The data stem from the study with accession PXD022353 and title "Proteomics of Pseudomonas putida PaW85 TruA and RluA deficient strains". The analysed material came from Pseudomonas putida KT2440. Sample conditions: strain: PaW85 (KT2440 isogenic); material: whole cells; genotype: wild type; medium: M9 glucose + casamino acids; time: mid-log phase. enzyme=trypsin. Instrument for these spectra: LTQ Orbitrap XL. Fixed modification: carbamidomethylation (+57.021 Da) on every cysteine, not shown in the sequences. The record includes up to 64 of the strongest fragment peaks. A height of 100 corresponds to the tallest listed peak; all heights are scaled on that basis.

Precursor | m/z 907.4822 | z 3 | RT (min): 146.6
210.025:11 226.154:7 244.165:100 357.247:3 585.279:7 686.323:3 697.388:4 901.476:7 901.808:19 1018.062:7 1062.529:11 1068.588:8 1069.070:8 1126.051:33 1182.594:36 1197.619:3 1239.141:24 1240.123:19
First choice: AFTQHTGIVAPLDRANVDTDQIIPK, 30% / AFTQHTGLVAPLDRANVDTDQIIPK, 30%
The sequence fits with Ile and with Leu.
Assignments under the best match: 244.165 y2 | 357.247 y3 | 1018.062 y19²⁺ | 1068.588 y20²⁺ | 585.279 b5 | 686.323 b6 | 1126.051 b21²⁺ | 1182.594 b22²⁺ | 1239.141 b23²⁺ | 226.154 y2-H2O | 901.476 p-H2O³⁺ | 901.808 p-NH3³⁺